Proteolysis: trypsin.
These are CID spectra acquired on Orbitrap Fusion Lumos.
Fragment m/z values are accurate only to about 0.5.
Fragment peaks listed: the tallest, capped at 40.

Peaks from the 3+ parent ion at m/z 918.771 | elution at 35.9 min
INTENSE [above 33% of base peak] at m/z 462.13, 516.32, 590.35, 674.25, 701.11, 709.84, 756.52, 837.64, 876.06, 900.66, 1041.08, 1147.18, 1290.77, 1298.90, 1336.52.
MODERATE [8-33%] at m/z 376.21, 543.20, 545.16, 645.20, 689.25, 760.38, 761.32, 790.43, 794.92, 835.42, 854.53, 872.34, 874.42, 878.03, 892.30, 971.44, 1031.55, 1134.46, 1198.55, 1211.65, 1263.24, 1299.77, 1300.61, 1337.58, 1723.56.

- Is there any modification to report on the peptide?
  Yes, specifically a TMT 6/10/11-plex tag on the N-terminus and a TMT 6/10/11-plex tag on K15.

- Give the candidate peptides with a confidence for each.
  [TMT6plex]-EGEEPTVYSDEEEPK[TMT6plex]DESAR
Estimated confidence: 99%

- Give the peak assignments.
  y4: 462.13
y7 +PK[TMT6plex]D: 1031.55
y7^2: 516.32
y9^2 +EE: 645.20
y10^2 +E: 709.84
y13^2 +YSD: 892.30
y16^2 +PTV: 1041.08
y19^2 +GEE: 1198.55
b3 +[TMT6plex]-EGE: 545.16
b4 +E: 674.25
b6 +PT: 872.34
b7 +V: 971.44
b8 +Y: 1134.46
b10 +SD: 1336.52
b13 +EEE: 1723.56
b16^2 +PK[TMT6plex]D: 1147.18
b17^2 +E: 1211.65
b19^2 +SA: 1290.77
b10 iso1: 1337.58